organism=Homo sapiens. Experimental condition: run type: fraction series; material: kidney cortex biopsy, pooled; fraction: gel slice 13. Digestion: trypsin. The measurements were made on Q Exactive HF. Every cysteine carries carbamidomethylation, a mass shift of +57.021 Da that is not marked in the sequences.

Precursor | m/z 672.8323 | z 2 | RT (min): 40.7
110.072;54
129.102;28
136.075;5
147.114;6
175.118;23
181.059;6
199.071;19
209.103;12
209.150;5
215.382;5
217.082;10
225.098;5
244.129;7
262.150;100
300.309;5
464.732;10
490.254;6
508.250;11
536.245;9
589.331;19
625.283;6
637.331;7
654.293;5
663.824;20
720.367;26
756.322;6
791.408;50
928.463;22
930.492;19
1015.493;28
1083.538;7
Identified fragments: Imm-H at 110.07; y1 at 175.12; b2-18 at 199.07; int. HA at 209.10; b2 at 217.08; int. SH at 225.10; y2 at 262.15; y8(2+) at 464.73; y4 at 490.25; y9(2+) at 508.25; b5-18 at 536.25; y5 at 589.33; b6 at 625.28; precursor-18(2+) at 663.82; y6 at 720.37; b7 at 756.32; y7 at 791.41; y8 at 928.46; y9 at 1015.49
Top hit: [+42.0106]-SSLSHAMVIDSR
ID confidence: probable, 90%
Could also be: none in contention
Mods: acetylation on the N-terminus; Elemental formula: C55H93N17O20S; Precursor mass error: -0.2 ppm; Intensity explained: 81%; Backbone bonds with an ion: 9 of 11; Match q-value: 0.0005; Observed mass: 1343.650 Da